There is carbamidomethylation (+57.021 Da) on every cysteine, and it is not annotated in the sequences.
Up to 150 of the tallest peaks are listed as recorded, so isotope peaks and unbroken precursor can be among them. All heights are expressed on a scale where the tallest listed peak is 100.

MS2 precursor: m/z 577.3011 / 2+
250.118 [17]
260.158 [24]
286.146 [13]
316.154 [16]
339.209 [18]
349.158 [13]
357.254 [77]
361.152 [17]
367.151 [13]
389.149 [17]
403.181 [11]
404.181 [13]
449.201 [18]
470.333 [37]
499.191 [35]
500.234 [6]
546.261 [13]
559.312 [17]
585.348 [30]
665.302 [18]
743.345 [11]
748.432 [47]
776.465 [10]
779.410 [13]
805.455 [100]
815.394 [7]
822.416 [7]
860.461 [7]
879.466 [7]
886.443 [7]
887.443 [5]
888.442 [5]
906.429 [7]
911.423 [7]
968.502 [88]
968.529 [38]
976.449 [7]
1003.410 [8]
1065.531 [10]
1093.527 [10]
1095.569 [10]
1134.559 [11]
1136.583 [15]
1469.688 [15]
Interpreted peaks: 357.25 = y3, 470.33 = y4, 748.43 = y6, 805.46 = y7, 968.53 = y8, 349.16 = b3, 1065.53 = y9-NH3, 389.15 = b4-NH3, 499.19 = internal YGYD
Candidate sequences:
1. ANYGYDIPLK (0.99)
Theoretical neutral mass: 1152.5815 Da | Intensity explained: 43% | Cleavages seen: 5 of 9 | Measured neutral mass: 1152.588 Da | Residues whose order the peaks leave open: A1-N2, Y5-D6, P8-K10

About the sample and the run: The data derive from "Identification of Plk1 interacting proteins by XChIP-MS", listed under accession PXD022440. The sample was obtained from Xenopus laevis. The peptides result from digestion with trypsin. Instrument: TripleTOF 4600.